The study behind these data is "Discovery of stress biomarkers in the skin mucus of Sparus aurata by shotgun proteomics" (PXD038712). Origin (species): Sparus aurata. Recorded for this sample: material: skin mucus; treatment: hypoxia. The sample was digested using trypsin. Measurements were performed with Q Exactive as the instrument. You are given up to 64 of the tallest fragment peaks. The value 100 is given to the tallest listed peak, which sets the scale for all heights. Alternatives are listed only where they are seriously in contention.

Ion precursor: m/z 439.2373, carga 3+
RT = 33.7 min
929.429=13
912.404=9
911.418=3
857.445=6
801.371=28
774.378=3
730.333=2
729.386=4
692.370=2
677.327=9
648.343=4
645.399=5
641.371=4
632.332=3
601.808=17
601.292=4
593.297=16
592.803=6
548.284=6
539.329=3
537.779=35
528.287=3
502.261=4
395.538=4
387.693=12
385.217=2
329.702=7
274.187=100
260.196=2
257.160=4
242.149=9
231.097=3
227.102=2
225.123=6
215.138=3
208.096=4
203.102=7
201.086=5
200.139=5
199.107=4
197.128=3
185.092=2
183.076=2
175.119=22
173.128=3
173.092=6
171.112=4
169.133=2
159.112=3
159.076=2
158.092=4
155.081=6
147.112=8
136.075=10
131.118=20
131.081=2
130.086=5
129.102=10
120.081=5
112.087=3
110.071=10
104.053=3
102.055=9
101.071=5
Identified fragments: 175.119 [y1 +R] | 274.187 [y2 +V] | 329.702 [y5(2+) +LRD] | 502.261 [y8(2+) +ESE] | 537.779 [y9(2+) +A] | 601.808 [y10(2+) +Q] | 242.149 [b2 +IQ] | 158.092 [y1-NH3] | 257.160 [y2-NH3] | 528.287 [y4-NH3] | 641.371 [y5-NH3] | 385.217 [y6-H2O(2+)] | 857.445 [y7-NH3] | 592.803 [y10-H2O(2+)] | 593.297 [y10-NH3(2+)] | 225.123 [b2-NH3] | 173.092 [int AE-CO] | 183.076 [int AE-H2O] | 201.086 [int AE] | 101.071 [imm(Q)] | 102.055 [imm(E)] | 112.087 [imm(R-NH3)]
Candidate peptides: {"IQAESELRDVR": 0.99}
Mods: none
Monoisotopic mass: 1314.6892 Da
Precursor mass error: +0.7 ppm
Cleavages seen: 6 of 10
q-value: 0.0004
Protein match: Envoplakin a (evpla, A0A671YGU6)
Protein's organism: Sparus aurata
Observed mass: 1314.690 Da